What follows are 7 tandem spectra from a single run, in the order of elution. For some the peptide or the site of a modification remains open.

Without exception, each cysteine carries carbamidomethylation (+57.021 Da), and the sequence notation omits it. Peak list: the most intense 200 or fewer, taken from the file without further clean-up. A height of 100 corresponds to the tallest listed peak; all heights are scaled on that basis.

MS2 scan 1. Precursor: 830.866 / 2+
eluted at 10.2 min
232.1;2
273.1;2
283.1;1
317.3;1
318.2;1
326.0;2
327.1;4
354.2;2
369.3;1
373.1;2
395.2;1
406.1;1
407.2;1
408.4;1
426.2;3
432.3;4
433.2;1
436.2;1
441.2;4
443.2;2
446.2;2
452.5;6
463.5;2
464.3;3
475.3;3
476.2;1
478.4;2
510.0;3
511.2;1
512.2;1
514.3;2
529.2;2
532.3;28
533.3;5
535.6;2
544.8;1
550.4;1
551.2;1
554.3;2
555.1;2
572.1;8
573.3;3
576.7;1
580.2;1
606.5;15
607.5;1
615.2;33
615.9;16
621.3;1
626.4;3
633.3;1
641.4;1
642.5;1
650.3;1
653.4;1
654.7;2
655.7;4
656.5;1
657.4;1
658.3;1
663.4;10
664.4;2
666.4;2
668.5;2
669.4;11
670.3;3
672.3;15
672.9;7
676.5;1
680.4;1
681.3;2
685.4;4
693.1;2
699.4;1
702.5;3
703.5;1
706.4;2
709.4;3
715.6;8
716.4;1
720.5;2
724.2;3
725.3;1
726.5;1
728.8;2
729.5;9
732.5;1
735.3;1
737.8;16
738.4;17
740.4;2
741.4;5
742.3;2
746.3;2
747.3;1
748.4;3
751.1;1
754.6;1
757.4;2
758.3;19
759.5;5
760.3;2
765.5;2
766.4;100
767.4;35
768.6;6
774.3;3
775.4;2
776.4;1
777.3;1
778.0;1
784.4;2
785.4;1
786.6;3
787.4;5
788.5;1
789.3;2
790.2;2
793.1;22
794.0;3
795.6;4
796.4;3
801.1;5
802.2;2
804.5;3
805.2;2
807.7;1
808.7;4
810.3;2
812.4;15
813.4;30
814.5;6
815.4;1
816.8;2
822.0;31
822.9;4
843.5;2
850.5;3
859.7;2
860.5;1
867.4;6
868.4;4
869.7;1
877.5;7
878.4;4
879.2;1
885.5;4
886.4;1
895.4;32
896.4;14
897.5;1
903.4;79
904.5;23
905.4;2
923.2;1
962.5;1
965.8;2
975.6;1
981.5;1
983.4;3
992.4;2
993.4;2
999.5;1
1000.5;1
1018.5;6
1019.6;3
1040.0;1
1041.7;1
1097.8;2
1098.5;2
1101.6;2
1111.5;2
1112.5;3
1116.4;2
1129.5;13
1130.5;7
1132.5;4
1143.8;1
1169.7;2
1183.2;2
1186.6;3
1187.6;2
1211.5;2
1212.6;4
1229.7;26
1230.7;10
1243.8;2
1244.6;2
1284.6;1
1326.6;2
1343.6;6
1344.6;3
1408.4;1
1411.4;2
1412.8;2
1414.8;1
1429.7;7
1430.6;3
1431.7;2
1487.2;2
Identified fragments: y8 at 766.4, y9 at 903.4, y8 M+1 at 767.4, y12^2 or a6 at 615.2, b8 at 895.4, parent-H2O^2 at 822.0, y6 at 532.3, y12 at 1229.7, y9 M+1 at 904.5, b7 at 758.3, y14^2 at 737.8, y12-H2O^2 at 606.5, y13^2 at 672.3, b8 M+1 at 896.4, b10 at 1129.5, y7 at 669.4, y12 M+1 at 1230.7, y13-H2O^2 at 663.4, b14^2 at 715.6, b10 M+1 at 1130.5, y10 at 1018.5, y13 at 1343.6, b7-NH3 at 741.4, y6 M+1 at 533.3, y15^2 at 787.4, y11 at 1132.5, y9-H2O at 885.5, b4 at 432.3, y7 M+1 at 670.3, y5 at 475.3, b11 at 1186.6, y10 M+1 at 1019.6, b10-NH3 at 1112.5, y13 M+1 at 1344.6, y8-H2O at 748.4, y12-H2O at 1211.5, b7-H2O at 740.4, b11 M+1 at 1187.6, y2 at 232.1, b7-NH3 M+1 at 742.3, y5 M+1 at 476.2, b4 M+1 at 433.2
Peptide: SVMNPNDHPHGGGEGR
Reliability: confident
Matched intensity: 58% | Species: Bacillus subtilis | Precursor neutral mass: 1659.717 Da

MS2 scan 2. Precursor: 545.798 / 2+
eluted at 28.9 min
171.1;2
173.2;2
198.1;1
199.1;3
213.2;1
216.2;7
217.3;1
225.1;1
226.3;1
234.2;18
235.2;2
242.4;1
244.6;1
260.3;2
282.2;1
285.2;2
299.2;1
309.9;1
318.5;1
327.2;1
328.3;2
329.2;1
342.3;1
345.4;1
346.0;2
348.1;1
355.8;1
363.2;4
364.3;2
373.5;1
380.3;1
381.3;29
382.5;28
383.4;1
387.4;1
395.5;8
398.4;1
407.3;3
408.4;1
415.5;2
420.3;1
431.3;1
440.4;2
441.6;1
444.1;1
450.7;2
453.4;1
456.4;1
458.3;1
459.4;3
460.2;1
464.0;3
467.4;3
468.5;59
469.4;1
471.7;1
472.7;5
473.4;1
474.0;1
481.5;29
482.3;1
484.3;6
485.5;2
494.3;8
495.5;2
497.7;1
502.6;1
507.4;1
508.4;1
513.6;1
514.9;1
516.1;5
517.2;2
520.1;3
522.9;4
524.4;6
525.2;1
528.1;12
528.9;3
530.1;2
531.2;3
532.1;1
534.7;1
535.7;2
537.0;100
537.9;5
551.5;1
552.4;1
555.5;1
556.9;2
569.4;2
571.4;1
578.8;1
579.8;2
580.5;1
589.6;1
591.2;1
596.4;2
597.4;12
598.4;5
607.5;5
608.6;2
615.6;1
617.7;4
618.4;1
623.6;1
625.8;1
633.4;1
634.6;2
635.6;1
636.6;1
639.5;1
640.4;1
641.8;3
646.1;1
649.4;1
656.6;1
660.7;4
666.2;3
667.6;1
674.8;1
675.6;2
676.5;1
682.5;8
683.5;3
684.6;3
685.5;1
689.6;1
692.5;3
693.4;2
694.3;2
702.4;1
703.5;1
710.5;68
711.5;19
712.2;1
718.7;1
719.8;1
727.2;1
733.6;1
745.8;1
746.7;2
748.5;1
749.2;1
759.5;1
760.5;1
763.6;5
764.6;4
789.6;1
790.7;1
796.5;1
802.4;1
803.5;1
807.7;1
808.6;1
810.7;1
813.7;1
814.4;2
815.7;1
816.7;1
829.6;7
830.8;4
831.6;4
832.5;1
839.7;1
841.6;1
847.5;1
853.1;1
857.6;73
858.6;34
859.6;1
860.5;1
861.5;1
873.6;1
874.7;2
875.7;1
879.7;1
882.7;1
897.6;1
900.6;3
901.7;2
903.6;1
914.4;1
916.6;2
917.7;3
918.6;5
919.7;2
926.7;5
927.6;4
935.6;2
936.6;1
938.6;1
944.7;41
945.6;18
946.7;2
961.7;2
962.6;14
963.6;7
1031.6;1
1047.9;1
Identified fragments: parent-H2O^2 at 537.0, b7 at 857.6, b6 at 710.5, y8^2 at 468.5, b8 at 944.7, b7 M+1 at 858.6, y3 at 381.3, b6 M+1 at 711.5, y2 at 234.2, b8 M+1 at 945.6, b5 at 597.4, a6 at 682.5, y4 at 494.3, y2-H2O at 216.2, b4 at 484.3, y8-NH3 at 918.6, b5 M+1 at 598.4, y5 at 607.5, y6 at 763.6, y3-H2O at 363.2, b6-H2O at 692.5, y8-H2O at 917.7, a5 at 569.4, y4 M+1 at 495.5, y8-NH3 M+1 at 919.7, y5 M+1 at 608.6
Peptide: [Delta:H(2)C(2)]-EGDRIIFSK
Reliability: probable
Matched intensity: 60% | Species: Bacillus subtilis | Precursor neutral mass: 1089.581 Da

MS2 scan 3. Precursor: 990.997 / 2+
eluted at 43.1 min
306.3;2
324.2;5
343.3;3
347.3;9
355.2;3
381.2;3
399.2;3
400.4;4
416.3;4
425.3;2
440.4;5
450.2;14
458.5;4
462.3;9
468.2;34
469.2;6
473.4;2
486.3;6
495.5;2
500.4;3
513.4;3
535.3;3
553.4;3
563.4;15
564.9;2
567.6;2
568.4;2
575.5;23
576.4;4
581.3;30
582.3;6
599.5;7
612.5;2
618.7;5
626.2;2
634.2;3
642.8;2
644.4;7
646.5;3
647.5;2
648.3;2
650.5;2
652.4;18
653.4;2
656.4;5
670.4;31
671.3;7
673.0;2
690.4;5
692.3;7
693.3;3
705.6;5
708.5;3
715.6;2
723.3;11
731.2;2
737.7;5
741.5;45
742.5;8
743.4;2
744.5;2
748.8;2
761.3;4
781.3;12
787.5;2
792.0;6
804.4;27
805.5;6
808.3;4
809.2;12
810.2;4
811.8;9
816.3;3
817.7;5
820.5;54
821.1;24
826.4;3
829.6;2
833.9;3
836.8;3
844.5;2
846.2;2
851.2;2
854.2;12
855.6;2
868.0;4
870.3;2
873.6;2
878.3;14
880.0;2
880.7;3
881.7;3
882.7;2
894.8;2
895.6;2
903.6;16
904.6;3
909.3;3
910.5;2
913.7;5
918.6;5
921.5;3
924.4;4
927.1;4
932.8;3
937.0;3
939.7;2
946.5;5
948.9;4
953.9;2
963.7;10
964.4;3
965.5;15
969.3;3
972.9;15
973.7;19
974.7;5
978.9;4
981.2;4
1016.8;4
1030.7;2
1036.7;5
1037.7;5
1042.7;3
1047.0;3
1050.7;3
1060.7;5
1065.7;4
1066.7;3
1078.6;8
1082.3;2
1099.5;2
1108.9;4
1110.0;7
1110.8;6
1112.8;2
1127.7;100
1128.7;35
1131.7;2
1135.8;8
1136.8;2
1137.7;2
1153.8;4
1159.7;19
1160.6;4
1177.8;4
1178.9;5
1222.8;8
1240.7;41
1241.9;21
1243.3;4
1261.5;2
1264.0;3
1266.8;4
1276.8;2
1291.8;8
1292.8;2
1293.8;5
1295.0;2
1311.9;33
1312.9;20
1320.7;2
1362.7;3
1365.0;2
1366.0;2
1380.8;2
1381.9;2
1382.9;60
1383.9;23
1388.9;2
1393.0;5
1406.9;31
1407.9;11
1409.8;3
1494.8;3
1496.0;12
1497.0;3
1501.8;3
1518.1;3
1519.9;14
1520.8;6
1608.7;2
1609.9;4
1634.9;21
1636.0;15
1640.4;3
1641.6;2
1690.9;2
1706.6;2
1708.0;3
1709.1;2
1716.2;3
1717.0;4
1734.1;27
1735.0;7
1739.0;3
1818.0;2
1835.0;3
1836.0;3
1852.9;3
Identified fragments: y10 at 1127.7, y13 at 1382.9, y16^2 at 820.5, b8 at 741.5, y11 at 1240.7, y10 M+1 at 1128.7, b5-H2O at 468.2, y12 at 1311.9, b14 at 1406.9, b7 at 670.4, b6-H2O at 581.3, b17 at 1734.1, y7 at 804.4, y13 M+1 at 1383.9, y5 at 575.5, y11 M+1 at 1241.9, b16 at 1634.9, y12 M+1 at 1312.9, b12-H2O at 1159.7, b10-H2O or y9-NH3 at 973.7, b7-H2O at 652.4, y8 at 903.6, b16 M+1 at 1636.0, y17^2 at 878.3, b15 at 1519.9, y14 at 1496.0, b8-H2O at 723.3, b14 M+1 at 1407.9, y4 at 462.3, y3 at 347.3, b8 M+1 at 742.5, y11-H2O at 1222.8, b13 at 1291.8, b11 at 1078.6, b17 M+1 at 1735.0, b7 M+1 at 671.3, b15 M+1 at 1520.8, y7 M+1 at 805.5, b5 at 486.3, b5-H2O M+1 at 469.2, b6-H2O M+1 at 582.3, b11-H2O at 1060.7, b3-H2O at 324.2, b12-H2O M+1 at 1160.6, y5 M+1 at 576.4, b4 at 399.2, b4-H2O at 381.2, b15-H2O at 1501.8, y14 M+1 at 1497.0, y8 M+1 at 904.6, b18 at 1835.0, b18 M+1 at 1836.0, b13 M+1 at 1292.8, b18-NH3 at 1818.0, y7-NH3 at 787.5, b7-H2O M+1 at 653.4
Peptide: [Delta:H(2)C(2)]-EADGSIAALHSVNDLDVTK
Reliability: probable
Matched intensity: 62% | Species: Bacillus subtilis | Precursor neutral mass: 1979.979 Da

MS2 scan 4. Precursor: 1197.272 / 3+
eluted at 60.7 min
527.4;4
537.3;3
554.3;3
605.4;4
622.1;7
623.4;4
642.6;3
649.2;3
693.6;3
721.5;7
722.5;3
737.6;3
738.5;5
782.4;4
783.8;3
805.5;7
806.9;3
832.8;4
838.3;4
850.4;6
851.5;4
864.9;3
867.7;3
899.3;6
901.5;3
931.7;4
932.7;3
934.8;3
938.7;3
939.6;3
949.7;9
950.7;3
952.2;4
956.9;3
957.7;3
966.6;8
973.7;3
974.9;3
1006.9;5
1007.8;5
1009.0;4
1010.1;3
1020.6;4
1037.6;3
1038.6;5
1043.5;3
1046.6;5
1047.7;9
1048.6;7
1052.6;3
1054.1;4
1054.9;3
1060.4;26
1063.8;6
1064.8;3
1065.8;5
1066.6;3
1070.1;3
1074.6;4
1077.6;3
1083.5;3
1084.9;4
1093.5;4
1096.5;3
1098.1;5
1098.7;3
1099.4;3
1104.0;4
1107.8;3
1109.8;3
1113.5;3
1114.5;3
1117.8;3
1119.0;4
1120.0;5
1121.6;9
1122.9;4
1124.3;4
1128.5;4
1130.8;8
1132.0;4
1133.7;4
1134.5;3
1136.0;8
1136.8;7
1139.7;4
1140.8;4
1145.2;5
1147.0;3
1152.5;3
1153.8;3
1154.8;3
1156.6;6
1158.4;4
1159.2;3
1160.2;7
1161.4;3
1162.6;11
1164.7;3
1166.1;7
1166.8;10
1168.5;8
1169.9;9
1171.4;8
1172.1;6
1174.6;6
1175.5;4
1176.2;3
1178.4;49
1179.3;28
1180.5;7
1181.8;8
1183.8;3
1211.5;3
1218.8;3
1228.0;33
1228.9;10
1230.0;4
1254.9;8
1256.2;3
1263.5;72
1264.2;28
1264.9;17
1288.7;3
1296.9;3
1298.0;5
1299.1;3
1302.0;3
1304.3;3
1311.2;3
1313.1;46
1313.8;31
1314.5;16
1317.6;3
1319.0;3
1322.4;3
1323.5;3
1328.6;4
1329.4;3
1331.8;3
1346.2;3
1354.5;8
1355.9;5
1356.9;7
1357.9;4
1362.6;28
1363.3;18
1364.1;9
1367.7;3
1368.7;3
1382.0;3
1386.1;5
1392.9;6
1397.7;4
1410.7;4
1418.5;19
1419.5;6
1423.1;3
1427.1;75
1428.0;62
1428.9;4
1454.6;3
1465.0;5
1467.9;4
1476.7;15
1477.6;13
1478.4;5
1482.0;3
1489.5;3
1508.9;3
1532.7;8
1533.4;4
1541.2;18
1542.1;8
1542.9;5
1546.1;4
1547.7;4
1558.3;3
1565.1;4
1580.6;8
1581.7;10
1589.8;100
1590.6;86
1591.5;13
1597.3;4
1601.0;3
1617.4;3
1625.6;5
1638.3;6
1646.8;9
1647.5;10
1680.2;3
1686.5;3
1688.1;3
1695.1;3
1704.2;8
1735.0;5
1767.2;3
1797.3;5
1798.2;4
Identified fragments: y29^2 at 1589.8, y26^2 at 1427.1, y23^2 at 1263.5, y21^2 at 1178.4, y24^2 at 1313.1, y22^2 at 1228.0, y25^2 at 1362.6, y28^2 at 1541.2, y27^2 at 1476.7, y12 at 1367.7, y12 M+1 at 1368.7
Peptide: ALNNPEVEVVAVNDLTDANMLAHLLQYDSVHGK
Reliability: confident
Matched intensity: 28% | Species: Bacillus subtilis | Precursor neutral mass: 3588.794 Da

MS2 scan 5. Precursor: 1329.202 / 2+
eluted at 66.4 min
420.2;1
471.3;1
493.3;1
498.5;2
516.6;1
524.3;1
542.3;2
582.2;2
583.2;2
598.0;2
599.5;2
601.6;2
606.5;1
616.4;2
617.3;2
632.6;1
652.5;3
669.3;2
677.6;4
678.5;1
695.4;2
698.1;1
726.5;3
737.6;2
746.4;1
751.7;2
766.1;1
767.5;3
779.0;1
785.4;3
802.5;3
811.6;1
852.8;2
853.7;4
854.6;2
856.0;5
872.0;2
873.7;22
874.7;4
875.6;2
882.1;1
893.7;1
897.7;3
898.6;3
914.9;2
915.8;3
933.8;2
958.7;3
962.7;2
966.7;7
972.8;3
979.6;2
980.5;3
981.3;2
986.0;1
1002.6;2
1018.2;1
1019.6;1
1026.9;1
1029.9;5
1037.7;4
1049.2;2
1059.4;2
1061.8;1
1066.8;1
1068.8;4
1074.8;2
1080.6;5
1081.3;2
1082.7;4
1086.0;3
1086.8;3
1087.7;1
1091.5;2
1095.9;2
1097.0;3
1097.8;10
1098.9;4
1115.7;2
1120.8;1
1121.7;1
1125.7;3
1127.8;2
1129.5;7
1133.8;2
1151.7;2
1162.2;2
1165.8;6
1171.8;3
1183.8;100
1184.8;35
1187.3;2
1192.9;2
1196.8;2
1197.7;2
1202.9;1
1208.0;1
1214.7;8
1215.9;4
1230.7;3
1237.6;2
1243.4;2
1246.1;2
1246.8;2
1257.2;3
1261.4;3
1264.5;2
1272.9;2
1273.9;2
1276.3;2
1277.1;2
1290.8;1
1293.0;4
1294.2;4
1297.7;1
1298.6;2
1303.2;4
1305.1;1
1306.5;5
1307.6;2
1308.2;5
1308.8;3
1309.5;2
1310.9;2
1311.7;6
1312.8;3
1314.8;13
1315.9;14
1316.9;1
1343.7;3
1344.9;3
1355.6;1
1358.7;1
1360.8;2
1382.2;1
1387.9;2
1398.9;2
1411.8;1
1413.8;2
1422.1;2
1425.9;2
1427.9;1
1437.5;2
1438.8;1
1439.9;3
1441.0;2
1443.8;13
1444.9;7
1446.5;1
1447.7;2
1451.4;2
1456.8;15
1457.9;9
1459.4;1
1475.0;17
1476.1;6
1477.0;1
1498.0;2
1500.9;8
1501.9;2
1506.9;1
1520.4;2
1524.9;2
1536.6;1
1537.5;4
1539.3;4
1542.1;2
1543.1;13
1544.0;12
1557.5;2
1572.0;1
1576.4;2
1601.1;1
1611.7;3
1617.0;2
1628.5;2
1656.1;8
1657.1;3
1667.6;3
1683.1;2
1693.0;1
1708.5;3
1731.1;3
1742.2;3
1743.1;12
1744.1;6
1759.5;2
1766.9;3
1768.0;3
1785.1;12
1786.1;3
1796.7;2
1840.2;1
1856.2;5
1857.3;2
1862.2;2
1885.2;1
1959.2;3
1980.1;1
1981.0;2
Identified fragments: y13 at 1183.8, y13 M+1 at 1184.8, y9 at 873.7, b14 at 1475.0, b14-H2O at 1456.8, a13 at 1315.9, y16 at 1543.1, y15 at 1443.8, y14 at 1314.8, b18 at 1785.1, y18 at 1743.1, y16 M+1 at 1544.0, b11-H2O at 1097.8, b12 at 1214.7, y17 at 1656.1, y15 M+1 at 1444.9, y13-H2O at 1165.8, y18 M+1 at 1744.1, b14 M+1 at 1476.1, y11 at 1029.9, y19 at 1856.2, y7 at 677.6, y12-H2O at 1068.8, b12 M+1 at 1215.9, b11-H2O M+1 at 1098.9, y9 M+1 at 874.7, b9-H2O at 897.7, y17 M+1 at 1657.1, b18 M+1 at 1786.1, b18-NH3 at 1768.0, b8-NH3 at 785.4, b8 at 802.5, y10 at 972.8, b11 at 1115.7, b10 at 1002.6, b12-H2O at 1196.8, y19 M+1 at 1857.3, y7 M+1 at 678.5
Peptide: ALNGMDSLLSIVQ[Deamidated]MPGGVPVATTSIGK
Reliability: confident
Matched intensity: 52% | Species: Bacillus subtilis | Precursor neutral mass: 2656.389 Da

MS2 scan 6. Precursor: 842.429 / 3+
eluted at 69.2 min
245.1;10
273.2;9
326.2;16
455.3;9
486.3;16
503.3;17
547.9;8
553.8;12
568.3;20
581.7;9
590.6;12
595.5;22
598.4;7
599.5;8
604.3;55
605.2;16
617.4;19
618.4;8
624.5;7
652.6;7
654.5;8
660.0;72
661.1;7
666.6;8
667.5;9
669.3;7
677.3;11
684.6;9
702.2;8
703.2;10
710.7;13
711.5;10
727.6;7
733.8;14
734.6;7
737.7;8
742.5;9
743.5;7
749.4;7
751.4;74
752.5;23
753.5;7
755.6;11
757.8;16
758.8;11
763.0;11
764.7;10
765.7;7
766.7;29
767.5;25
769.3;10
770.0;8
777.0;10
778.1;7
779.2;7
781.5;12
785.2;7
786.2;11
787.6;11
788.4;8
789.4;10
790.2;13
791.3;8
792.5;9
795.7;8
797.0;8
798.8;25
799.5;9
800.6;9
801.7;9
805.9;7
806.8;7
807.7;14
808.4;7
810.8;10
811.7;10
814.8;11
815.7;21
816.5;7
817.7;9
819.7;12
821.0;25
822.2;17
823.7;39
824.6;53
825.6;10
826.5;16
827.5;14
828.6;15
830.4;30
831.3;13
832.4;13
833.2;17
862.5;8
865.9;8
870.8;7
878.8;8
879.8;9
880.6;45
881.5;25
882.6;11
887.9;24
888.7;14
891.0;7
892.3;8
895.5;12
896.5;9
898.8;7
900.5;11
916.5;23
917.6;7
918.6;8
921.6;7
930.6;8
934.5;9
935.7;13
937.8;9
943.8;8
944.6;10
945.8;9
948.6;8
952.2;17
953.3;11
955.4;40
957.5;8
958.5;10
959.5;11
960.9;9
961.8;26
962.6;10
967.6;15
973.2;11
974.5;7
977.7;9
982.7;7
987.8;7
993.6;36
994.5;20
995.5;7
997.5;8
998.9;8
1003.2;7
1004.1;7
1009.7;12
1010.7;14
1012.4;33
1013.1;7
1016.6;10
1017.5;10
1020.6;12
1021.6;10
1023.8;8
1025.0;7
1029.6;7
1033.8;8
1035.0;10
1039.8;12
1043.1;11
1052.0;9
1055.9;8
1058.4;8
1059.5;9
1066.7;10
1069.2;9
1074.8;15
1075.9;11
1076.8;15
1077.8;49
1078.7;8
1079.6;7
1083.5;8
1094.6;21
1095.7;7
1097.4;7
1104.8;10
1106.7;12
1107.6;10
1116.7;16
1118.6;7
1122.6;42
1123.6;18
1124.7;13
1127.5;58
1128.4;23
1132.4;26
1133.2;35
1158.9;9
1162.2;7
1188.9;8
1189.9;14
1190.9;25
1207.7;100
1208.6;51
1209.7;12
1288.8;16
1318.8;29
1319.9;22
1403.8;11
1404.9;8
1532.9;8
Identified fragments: b10 at 1207.7, y6 at 751.4, y11^2 at 660.0, y19^2 at 1127.5, y5 or b10^2 at 604.3, b10 M+1 at 1208.6, y18^2 at 1077.8, y7 at 880.6, y9 at 1122.6, y16^2 at 955.4, b14^2 at 823.7, y8 at 993.6, b17^2 at 1012.4, y11 at 1318.8, b16^2 at 961.8, b15^2 at 887.9, y6 M+1 at 752.5, y11 M+1 at 1319.9, y8 M+1 at 994.5, b5 at 617.4, y9 M+1 at 1123.6, y4 at 503.3, b4 at 486.3, y12^2 at 710.7, b9 at 1106.7, y17^2 at 1020.6, b12 at 1403.8, b8-H2O at 959.5, b9 M+1 at 1107.6, a2 or y2-NH3 at 245.1, b2 at 273.2, b12 M+1 at 1404.9, b5 M+1 at 618.4
Peptide: [Delta:H(2)C(2)]-VFVNMFGRETPVELEFTQIDK
Reliability: likely
Precursor neutral mass: 2524.265 Da

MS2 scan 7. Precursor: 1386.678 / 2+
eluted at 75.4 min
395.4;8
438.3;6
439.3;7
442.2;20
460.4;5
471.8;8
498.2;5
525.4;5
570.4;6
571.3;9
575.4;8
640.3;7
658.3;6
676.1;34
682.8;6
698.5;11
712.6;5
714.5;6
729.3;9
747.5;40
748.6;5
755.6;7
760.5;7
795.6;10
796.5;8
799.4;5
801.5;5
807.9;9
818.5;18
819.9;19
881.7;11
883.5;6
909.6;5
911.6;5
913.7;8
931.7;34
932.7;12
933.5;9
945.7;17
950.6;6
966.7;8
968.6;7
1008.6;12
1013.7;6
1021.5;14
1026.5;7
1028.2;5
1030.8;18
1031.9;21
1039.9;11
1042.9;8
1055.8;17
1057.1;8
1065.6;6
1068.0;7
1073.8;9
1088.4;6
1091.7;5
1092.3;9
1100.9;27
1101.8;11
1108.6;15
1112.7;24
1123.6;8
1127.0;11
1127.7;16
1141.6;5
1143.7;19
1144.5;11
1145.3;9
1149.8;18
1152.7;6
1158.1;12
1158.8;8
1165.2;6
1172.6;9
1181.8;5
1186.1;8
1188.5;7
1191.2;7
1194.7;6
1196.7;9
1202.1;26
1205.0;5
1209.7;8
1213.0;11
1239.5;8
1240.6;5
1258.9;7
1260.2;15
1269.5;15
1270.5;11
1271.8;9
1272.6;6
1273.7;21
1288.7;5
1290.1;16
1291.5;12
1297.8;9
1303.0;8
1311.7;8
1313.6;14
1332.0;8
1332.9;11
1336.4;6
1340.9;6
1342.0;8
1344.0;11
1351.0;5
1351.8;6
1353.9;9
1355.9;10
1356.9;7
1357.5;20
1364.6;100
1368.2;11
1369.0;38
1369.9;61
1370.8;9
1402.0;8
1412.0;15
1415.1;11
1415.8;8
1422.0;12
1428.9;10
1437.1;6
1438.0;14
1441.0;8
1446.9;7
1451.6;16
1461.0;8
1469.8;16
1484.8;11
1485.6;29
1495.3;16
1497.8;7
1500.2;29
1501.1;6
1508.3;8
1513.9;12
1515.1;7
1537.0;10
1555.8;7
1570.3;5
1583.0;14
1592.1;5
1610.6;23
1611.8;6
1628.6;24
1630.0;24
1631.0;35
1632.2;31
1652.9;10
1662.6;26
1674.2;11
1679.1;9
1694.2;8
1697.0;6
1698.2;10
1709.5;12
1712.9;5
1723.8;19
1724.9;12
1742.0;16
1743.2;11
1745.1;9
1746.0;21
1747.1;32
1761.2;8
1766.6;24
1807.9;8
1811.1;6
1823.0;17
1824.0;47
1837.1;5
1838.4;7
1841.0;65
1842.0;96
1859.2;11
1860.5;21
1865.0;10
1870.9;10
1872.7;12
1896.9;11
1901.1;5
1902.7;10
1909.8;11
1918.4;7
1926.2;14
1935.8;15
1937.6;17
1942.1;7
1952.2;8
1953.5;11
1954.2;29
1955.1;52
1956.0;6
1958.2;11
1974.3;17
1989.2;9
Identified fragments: b16 at 1841.0, b16-NH3 at 1824.0, y7 at 747.5, y15 at 1631.0, y9 at 931.7, y15 M+1 at 1632.2, b17 at 1954.2, y20^2 at 1100.9, y16 at 1746.0, y11 at 1143.7, y8 at 818.5, y10 at 1030.8, b16-H2O at 1823.0, y18 at 1974.3, b15 at 1742.0, b13 at 1513.9, b9-H2O at 1008.6, y9 M+1 at 932.7, y17 at 1859.2, b15 M+1 at 1743.2, b8 or y9-H2O at 913.7, b10-H2O at 1123.6, y5 at 575.4, b4-H2O at 439.3, y12 at 1258.9, b9 at 1026.5, b13 M+1 at 1515.1, y10-NH3 at 1013.7, y4 at 460.4, b10 at 1141.6, y7 M+1 at 748.6, y8-NH3 at 801.5
Peptide: EEVVDPEDIDMLQDLVLAATN[Deamidated]EALK selected as M+1
Reliability: likely
Precursor neutral mass: 2771.341 Da (M+1 peak)

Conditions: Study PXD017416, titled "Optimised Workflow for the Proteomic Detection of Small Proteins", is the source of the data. This sample is of Bacillus subtilis subsp. subtilis str. 168 origin. Sample conditions: strain: 168 trp+; material: cells (intracellular proteins); extract: Lys-C digest; method: LTQ Orbitrap Elite, CID. Peptides were fragmented with CID. Expect fragment mass errors of up to 0.5 m/z.